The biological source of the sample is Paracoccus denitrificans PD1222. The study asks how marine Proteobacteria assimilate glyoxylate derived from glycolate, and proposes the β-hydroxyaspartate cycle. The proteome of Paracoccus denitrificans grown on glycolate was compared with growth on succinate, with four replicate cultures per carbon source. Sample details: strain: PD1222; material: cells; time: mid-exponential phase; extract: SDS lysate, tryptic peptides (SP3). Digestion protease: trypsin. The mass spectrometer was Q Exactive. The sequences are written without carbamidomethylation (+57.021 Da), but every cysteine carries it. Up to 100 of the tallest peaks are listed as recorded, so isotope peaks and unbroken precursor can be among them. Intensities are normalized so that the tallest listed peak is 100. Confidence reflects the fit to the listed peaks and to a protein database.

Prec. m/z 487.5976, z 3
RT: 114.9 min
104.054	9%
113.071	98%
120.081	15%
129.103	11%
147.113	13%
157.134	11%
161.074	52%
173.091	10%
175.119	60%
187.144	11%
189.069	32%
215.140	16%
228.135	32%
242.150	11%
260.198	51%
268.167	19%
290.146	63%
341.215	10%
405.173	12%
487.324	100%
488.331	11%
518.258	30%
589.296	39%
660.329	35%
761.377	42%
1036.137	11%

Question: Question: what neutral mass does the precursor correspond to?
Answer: It comes to 1459.771 Da, via (m/z − 1.00728) × 3.

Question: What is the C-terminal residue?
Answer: Arginine [R].

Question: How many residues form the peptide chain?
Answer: It has 14 residues.

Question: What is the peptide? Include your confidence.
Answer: GMATLLLTAALDDR
Est. probability: 0.99

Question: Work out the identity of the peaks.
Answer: 104.054 -> immonium M, 161.074 -> a(2), 173.091 -> AT internal, 175.119 -> y(1), 187.144 -> TL-CO internal, 189.069 -> b(2), 215.140 -> TL internal, 290.146 -> y(2), 405.173 -> y(3), 518.258 -> y(4), 589.296 -> y(5), 660.329 -> y(6), 761.377 -> y(7)